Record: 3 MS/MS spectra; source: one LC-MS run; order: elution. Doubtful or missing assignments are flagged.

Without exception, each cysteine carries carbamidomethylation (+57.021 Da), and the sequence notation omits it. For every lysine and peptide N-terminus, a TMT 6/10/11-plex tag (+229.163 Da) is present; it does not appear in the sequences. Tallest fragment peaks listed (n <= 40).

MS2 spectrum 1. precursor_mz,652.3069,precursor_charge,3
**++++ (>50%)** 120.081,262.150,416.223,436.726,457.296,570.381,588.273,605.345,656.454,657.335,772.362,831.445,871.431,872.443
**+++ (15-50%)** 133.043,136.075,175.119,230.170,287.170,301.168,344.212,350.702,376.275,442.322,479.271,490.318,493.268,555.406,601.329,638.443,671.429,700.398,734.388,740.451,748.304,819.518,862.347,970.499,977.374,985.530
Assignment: NILTCFNNCPNDSR via the M+1 peak
Estimated probability: 0.65
Lower-ranked matches: NILTCFN(+0.98)NCPNDSR [0.30]
The extra dalton could be deamidation or an isotope peak.
Labelled peaks for the first candidate:
mz,ion
588.273,y(5)
457.296,b(2)
570.381,b(3)
262.150,y(2)
120.081,imm(F)
671.429,b(4)
748.304,y(6)
133.043,imm(C(cam))
175.119,y(1)
230.170,cleaved tag
862.347,y(7)
344.212,b(1)

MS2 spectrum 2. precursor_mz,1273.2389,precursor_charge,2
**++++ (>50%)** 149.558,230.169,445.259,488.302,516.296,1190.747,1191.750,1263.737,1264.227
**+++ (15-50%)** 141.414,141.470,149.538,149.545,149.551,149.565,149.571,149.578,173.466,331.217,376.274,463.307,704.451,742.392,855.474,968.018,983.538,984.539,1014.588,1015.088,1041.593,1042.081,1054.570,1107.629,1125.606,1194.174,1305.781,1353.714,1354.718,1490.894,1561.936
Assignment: TNAPEIQAAIDKEGAISK via the M+2 peak
Estimated probability: 0.99
Molecular formula: C103[13C]12H194N25[15N]3O35
Backbone bonds with an ion: 14 of 17
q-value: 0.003
Labelled peaks:
mz,ion
516.296,b(3)
230.169,cleaved tag
488.302,a(3)
1191.750,y(7) 13C
1190.747,y(7)
445.259,b(2)
463.307,y(2)
1015.088,y(15)++ 13C
742.392,b(5)
1354.718,b(11) 13C
984.539,b(15)++
855.474,b(6)
983.538,b(7)
704.451,y(5)
1353.714,b(11)
331.217,b(1)
1305.781,y(8)
1041.593,y(16)-NH3++
376.274,y(1)
1054.570,b(8)
1125.606,b(9)
1014.588,y(15)++

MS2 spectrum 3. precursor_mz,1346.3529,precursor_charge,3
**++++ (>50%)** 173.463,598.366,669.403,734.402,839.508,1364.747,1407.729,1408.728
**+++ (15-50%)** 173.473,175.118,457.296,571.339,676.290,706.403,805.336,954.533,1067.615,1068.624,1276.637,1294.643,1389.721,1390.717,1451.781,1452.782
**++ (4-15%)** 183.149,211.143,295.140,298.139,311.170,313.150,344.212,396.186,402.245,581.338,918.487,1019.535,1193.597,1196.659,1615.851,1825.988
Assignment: NLNYPSTSSTIPSQTFDEPLYSPAELN(+0.98)GLAPVNLR via the M+1 peak
Estimated probability: 0.90
Molecular formula: C177[13C]4H280N43[15N]O60
Backbone bonds with an ion: 19 of 34
Labelled peaks:
mz,ion
734.402,b(4)
598.366,y(5)
839.508,y(8)
1364.747,y(13)
669.403,y(6)
1408.728,b(11) 13C
1407.729,b(11)
571.339,b(3)
1294.643,b(10)
1452.782,y(14) 13C
1451.781,y(14)
954.533,y(9)
1276.637,b(10)-H2O
1390.717,b(11)-H2O 13C
706.403,a(4)
1389.721,b(11)-H2O
1068.624,y(10) 13C
1067.615,y(10)
676.290,internal PSQTFD
175.118,y(1)
457.296,b(2)
313.150,internal PSQ
1019.535,b(7)
344.212,b(1)
1193.597,b(9)
1196.659,y(11)
211.143,internal IP
183.149,internal IP-CO
402.245,y(3)
311.170,internal PVN
295.140,internal PSQ-H2O
918.487,b(6)
581.338,y(5)-NH3
298.139,internal PAE

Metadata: Derived from Thermochaetoides thermophila. Sample conditions: strain: CGMCC 3.17990; material: mycelium; medium: CCM medium; time: 3 days growth; temperature: 30, 50 and 55 °C mixed in one TMT set; fraction: 2. Proteolysis: trypsin. The fragmentation method was HCD, and the measurements were made on Q Exactive Plus.